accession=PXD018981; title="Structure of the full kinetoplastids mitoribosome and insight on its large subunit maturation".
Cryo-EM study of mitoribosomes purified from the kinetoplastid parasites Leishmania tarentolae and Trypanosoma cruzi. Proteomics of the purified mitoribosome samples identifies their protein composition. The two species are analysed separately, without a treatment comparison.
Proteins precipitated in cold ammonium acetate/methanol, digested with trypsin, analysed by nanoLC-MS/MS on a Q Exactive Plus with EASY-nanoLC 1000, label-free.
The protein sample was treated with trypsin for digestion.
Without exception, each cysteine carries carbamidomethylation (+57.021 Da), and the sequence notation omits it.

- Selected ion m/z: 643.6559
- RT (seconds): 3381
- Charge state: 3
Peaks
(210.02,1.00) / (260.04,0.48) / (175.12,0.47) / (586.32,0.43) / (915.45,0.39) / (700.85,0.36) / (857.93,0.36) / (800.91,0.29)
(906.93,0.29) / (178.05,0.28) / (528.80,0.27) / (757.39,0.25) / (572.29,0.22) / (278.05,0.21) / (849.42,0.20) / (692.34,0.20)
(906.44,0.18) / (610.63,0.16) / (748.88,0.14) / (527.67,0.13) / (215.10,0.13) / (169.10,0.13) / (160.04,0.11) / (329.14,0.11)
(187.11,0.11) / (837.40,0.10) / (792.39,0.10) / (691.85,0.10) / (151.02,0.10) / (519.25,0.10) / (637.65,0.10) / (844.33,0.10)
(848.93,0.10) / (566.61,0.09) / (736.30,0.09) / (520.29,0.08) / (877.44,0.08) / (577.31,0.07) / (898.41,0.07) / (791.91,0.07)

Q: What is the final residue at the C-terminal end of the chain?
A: Residue: arginine (R).

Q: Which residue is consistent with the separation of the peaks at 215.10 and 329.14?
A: The difference is 114.04, which corresponds to asparagine (N), residue mass 114.04.

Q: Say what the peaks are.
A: y1 +R (175.12); y8++ (528.80); y9++ +D (586.32); y11++ +ND (700.85); y12++ +L (757.39); y13++ +S (800.91); y14++ +N (857.93); y14+++ (572.29); y15++ +D (915.45); y15+++ (610.63); b2 +VD (215.10); b3 +N (329.14); y8-NH3++ (520.29); y9-H2O++ (577.31); y11-H2O++ (691.85); y11-NH3++ (692.34); y12-NH3++ (748.88); y13-H2O++ (791.91); y13-NH3++ (792.39); y14-H2O++ (848.93); y14-NH3++ (849.42); y15-H2O++ (906.44); y15-NH3++ (906.93); a2 (187.11); parent-H2O+++ (637.65)

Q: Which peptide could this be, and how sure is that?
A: {"VDNSLNDDAIRQEQRR": "99%"}